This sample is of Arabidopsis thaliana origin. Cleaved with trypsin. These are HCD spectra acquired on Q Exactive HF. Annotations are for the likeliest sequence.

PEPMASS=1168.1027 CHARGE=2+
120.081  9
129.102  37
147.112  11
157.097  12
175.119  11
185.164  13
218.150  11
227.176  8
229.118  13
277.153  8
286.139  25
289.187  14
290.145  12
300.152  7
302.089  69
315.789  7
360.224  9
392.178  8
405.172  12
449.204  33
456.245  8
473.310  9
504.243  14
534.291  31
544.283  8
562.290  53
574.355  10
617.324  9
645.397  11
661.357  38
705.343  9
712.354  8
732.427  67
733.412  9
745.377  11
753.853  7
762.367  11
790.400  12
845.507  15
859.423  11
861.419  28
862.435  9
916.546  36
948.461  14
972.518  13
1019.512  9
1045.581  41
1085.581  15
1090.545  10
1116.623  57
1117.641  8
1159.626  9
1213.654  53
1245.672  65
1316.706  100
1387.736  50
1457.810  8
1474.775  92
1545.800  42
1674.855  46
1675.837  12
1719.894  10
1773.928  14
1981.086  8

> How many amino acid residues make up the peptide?
24 residues long.

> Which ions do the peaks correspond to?
147.112: y1+, 218.150: y2+, 289.187: y3+, 360.224: y4+, 473.310: y5+, 574.355: y6+, 645.397: y7+, 732.427: y8+, 845.507: y9+, 916.546: y10+, 1045.581: y11+, 1116.623: y12+, 1245.672: y13+, 1316.706: y14+, 1387.736: y15+, 1474.775: y16+, 1545.800: y17+, 1674.855: y18+, 1773.928: y19+, 157.097: b2+, 286.139: b3+, 449.204: b4+, 562.290: b5+, 661.357: b6+, 790.400: b7+, 948.461: b9+, 1019.512: b10+, 1090.545: b11+, 544.283: b5-H2O+, 129.102: a2+, 534.291: a5+, 229.118: internal VE, 277.153: internal YL

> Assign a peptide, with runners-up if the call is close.
GVEYLVEASAAEAEAISATLAAAK, very strong, 99%

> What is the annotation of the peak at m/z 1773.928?
mz=1773.928; ion=y19+; description=the last 19 residues (VEASAAEAEAISATLAAAK), charge 1+